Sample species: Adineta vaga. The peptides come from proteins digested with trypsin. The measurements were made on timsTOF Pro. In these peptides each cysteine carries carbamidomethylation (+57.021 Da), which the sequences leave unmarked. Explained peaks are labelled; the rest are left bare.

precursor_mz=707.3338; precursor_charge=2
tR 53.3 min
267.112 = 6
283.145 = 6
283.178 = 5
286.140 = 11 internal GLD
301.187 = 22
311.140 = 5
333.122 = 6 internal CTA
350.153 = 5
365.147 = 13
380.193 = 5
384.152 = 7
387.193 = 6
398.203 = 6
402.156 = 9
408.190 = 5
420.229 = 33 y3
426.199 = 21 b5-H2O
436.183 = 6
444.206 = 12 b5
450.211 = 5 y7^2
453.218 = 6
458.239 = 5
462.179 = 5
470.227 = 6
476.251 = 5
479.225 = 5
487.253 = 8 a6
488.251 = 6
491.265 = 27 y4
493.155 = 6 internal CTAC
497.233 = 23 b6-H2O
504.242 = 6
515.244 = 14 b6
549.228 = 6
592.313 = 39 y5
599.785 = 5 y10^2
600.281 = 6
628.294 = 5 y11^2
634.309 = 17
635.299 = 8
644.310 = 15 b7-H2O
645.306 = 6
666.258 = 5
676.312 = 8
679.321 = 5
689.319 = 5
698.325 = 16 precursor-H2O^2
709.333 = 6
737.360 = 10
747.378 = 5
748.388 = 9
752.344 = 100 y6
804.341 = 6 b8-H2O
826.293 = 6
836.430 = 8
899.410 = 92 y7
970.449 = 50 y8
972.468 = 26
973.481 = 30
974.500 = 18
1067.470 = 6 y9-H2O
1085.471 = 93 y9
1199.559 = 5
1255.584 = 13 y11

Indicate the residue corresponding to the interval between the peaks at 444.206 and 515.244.
Spacing 71.038 -> alanine (A), residue mass 71.037.

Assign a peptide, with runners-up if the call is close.
GTGLDAFCTACLK 0.99

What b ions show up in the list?
b5 and b6.

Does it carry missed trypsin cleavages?
No site was missed.